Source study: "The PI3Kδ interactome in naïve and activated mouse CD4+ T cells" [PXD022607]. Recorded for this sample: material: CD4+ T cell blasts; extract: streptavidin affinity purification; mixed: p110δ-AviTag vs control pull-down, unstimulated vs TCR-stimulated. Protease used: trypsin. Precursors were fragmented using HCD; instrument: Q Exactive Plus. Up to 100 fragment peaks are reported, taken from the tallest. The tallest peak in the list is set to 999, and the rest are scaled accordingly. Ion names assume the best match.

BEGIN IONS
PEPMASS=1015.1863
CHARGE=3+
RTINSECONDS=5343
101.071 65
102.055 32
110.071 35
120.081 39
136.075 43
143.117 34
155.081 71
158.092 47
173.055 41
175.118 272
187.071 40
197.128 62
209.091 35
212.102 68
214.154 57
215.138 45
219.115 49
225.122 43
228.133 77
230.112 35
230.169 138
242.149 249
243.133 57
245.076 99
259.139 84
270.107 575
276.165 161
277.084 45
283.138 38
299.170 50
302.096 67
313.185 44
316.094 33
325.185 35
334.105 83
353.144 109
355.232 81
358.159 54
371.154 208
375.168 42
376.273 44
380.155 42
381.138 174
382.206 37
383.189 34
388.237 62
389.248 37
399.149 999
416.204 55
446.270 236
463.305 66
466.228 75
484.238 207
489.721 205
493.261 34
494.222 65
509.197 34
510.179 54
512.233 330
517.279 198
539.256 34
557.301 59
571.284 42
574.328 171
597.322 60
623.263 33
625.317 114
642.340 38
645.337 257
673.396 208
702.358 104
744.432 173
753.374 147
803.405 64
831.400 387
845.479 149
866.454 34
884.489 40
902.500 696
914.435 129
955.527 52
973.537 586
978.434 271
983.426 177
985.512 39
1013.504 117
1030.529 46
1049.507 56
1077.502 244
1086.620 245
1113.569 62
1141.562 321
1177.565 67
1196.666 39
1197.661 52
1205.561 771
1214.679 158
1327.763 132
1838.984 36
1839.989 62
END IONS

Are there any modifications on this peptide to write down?
Yes. To report: a TMT 6/10/11-plex tag on the N-terminus and oxidation on M7.

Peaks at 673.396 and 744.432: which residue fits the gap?
The gap equals 71.036 and corresponds to alanine (A), which has a residue mass of 71.037.

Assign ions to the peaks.
101.071 is Imm-Q; 102.055 is Imm-E; 155.081 is int PG; 158.092 is y1-NH3; 173.055 is int GD; 175.118 is y1; 187.071 is int GE; 197.128 is int LT-H2O; 212.102 is int AGT-H2O; 214.154 is int LQ-CO; 215.138 is int LT; 225.122 is int EI-H2O; 228.133 is int VQ; 230.112 is int AGT; 230.169 is whole tag; 242.149 is int LQ; 243.133 is int EI; 245.076 is int DE; 259.139 is y2-NH3; 270.107 is int PGD; 276.165 is y2; 277.084 is int EM[Oxidation]; 283.138 is int QPG; 299.170 is int AVQ; 302.096 is int GDE; 313.185 is int QLA; 316.094 is int GEM[Oxidation]-H2O; 325.185 is int VQP; 334.105 is int GEM[Oxidation]; 355.232 is int ILQ; 358.159 is int DEI; 375.168 is int M[Oxidation]VQ; 382.206 is int VQPG; 388.237 is b2; 389.248 is y3; 399.149 is int PGDE; 446.270 is y4; 512.233 is int PGDEI; 517.279 is b3; 557.301 is y5-NH3; 574.328 is y5; 625.317 is int PGDEIL; 645.337 is b4; 673.396 is y6; 702.358 is b5; 744.432 is y7; 803.405 is a6; 831.400 is b6; 845.479 is y8; 884.489 is y9-H2O; 902.500 is y9; 914.435 is b7-CH4SO; 955.527 is y10-H2O; 973.537 is y10; 978.434 is b7; 1013.504 is b8-CH4SO; 1049.507 is a8; 1077.502 is b8; 1086.620 is y11; 1141.562 is b9-CH4SO; 1177.565 is a9; 1196.666 is y12-H2O; 1197.661 is y12-NH3; 1205.561 is b9; 1214.679 is y12; 1327.763 is y13; 1838.984 is y18; 1839.989 is y18 13C

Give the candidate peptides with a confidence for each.
[TMT6plex]-GTEQGEM[Oxidation]VQPGDEILQLAGTAVQGLTR (prob. 99%)

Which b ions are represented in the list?
b2, b3, b4, b5, b6, b7, b8 and b9.

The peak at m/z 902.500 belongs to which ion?
The ion y9 gives the peak at m/z 902.500; it corresponds to the last 9 residues (GTAVQGLTR), charge 1+.

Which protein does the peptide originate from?
Pro-interleukin-16 (Il16, O54824), residues 1261 to 1287.

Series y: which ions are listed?
y1, y2, y3, y4, y5, y6, y7, y8, y9, y10, y11, y12, y13 and y18.